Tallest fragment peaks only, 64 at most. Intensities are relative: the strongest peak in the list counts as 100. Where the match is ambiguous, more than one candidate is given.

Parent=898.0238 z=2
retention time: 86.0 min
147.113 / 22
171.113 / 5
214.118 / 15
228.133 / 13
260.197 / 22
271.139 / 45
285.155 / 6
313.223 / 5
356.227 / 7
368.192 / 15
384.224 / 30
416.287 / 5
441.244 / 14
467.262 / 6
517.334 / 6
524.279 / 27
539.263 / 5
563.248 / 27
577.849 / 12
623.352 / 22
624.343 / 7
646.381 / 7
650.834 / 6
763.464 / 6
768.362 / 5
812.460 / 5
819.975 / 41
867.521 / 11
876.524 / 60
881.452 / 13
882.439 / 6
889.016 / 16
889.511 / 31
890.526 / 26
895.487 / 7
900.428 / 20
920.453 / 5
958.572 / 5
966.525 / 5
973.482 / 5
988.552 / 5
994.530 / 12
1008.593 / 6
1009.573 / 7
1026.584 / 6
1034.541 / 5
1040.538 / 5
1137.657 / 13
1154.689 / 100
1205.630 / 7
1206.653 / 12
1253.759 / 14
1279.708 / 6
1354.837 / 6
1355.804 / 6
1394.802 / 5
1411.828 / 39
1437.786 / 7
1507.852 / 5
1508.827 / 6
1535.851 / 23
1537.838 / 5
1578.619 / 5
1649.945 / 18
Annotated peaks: {"147.113": "y1 +K", "260.197": "y2 +L", "416.287": "y4 +GV", "517.334": "y5 +T", "646.381": "y6 +E", "958.572": "y9 +GRV", "1154.689": "y11 +PV", "577.849": "y11 2+", "1253.759": "y12 +V", "1411.828": "y14 +GT", "819.975": "y17 2+ +GGI", "214.118": "b2 +(carb)-IG", "271.139": "b3 +G", "384.224": "b4 +I", "441.244": "b5 +G", "1535.851": "b16", "1137.657": "y11-NH3", "1394.802": "y14-NH3", "524.279": "b6-H2O", "623.352": "b7-H2O", "356.227": "a4", "1507.852": "a16", "889.016": "precursor-H2O 2+", "889.511": "precursor-NH3 2+", "171.113": "internal-GI", "228.133": "internal-GGI", "285.155": "internal-GGIG"}
First choice: (carb)-IGGIGTVPVGRVETGVLK
Confidence: very strong, 99%
Runners-up: none
Elemental formula: C79H139N23O24; Calculated monoisotopic mass: 1794.0363 Da; Mass error: -1.8 ppm; Cleavages seen: 13 of 17; Neutral mass: 1794.033 Da; Order not shown by the fragments: P8-V9, G10-V12, G15-V16

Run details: The origin of the sample is Homo sapiens. Experimental condition: strain: NB4; material: cells; medium: RPMI-1640; method: label-free nanoLC-MS/MS, Q Exactive, Top10 HCD. Proteolytic enzyme: trypsin. Fragmentation type: HCD.